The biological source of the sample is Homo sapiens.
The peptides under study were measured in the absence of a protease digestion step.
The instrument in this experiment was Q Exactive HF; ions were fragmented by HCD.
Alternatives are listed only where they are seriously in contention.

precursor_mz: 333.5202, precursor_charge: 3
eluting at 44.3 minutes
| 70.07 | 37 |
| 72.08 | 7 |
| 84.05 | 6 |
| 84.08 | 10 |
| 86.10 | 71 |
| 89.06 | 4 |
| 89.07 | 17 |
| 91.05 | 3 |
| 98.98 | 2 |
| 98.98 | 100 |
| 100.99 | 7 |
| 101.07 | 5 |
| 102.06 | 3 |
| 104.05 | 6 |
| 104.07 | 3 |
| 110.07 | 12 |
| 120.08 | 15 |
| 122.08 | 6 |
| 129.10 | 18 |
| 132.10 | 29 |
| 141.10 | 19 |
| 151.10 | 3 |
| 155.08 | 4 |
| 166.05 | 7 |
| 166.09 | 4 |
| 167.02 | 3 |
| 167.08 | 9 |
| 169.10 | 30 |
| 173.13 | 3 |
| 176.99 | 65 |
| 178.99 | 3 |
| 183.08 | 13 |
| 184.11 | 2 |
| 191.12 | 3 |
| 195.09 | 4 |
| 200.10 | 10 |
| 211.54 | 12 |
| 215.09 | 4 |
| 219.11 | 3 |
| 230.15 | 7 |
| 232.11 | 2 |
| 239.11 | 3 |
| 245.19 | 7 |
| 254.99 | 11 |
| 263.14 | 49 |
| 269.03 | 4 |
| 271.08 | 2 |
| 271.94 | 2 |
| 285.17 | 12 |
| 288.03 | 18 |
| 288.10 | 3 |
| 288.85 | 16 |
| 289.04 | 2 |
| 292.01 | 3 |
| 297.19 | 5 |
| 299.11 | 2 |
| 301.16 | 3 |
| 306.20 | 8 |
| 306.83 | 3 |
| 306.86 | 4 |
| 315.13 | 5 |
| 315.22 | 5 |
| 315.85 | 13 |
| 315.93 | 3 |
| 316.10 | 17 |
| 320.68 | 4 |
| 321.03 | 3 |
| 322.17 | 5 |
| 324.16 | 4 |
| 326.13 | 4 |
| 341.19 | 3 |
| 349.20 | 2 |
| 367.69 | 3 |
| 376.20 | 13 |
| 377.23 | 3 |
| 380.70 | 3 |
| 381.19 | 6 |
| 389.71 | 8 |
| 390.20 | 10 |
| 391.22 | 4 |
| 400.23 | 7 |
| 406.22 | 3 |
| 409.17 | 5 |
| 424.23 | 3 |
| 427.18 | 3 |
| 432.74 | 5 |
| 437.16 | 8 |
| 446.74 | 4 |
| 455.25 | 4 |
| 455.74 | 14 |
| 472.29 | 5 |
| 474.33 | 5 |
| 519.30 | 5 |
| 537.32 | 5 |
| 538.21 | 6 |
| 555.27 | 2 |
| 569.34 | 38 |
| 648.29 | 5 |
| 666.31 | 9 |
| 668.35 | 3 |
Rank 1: AQMGHTKIL
Certainty: 95%
Modifications: none
Calculated monoisotopic mass: 997.5379 Da
Cleavages seen: 5 of 8
Protein: Ankyrin repeat and SOCS box protein 3 (ASB3, Q9Y575)
Position in protein: 255-263
Species: Homo sapiens
Observed mass: 997.539 Da
Peak identities:
132.10  y1
245.19  y2
474.33  y4
306.20  y5^2+
400.23  y7^2+
200.10  b2
297.19  y5-H2O^2+
391.22  y7-H2O^2+
455.25  y8-H2O^2+
455.74  y8-NH3^2+
183.08  b2-NH3
84.05  Q-NH3 immonium
84.08  K-NH3 immonium
86.10  L/I immonium
101.07  Q immonium
104.05  M immonium
110.07  H immonium